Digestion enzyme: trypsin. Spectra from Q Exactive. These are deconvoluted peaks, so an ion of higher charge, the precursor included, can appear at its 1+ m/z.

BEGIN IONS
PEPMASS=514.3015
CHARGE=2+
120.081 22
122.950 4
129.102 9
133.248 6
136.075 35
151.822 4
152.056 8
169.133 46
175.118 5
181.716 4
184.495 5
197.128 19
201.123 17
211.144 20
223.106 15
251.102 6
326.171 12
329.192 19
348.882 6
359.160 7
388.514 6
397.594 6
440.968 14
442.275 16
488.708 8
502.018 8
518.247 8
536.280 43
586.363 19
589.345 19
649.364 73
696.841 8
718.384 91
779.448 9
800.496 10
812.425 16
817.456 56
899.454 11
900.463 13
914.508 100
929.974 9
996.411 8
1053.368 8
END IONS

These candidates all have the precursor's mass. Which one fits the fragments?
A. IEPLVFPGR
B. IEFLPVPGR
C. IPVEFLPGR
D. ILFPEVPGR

C, that is, IPVEFLPGR.

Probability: 99%
Marked peaks: 175.118 y1, 329.192 y3, 442.275 y4, 589.345 y5, 718.384 y6, 817.456 y7, 914.508 y8, 211.144 b2, 169.133 int(PV-28), 197.128 int(PV), 326.171 int(PVE), 120.081 imm. F